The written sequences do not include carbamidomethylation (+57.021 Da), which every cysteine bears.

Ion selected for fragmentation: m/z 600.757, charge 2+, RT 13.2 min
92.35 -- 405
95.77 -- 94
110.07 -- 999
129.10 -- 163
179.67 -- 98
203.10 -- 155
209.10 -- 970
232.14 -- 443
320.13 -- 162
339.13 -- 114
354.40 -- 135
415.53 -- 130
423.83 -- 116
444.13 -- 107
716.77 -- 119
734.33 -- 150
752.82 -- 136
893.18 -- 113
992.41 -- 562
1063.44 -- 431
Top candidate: HAEEVQCDGR
Confidence: fairly high, 90%
Modified residues: only the fixed ones; Elemental formula: C46H73N17O19S; Share of listed intensity explained: 66%; Backbone bonds with an ion: 4 of 9; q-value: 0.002; Species: Homo sapiens; Precursor neutral mass: 1199.499 Da; Order not fixed by the main ion series: V5-D8, G9-R10
Fragment annotation: 110.07 is imm(H), 209.10 is b2, 232.14 is y2, 320.13 is b3-H2O, 734.33 is y6, 992.41 is y8, 1063.44 is y9

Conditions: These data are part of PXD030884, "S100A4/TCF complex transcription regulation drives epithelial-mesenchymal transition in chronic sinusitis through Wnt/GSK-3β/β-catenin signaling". The biological source of the sample is Homo sapiens. Label-free proteomic comparison of nasal mucosal tissue from patients with chronic rhinosinusitis and matched non-CRS control subjects, to find differentially expressed proteins linked to epithelial-mesenchymal transition. Only one CRS patient run is present in this deposit. Tissue proteins digested in solution with trypsin after DTT reduction and iodoacetamide alkylation, C18 cleanup; EASY-nLC 1000 C18 nanoLC, 90 min gradient, Q Exactive Plus Orbitrap, data-dependent top-10 HCD, label-free MaxQuant quantification. Conditions of this sample: material: nasal mucosa tissue; clinical group: chronic rhinosinusitis. The proteins had been digested by trypsin. Peptide fragmentation: HCD.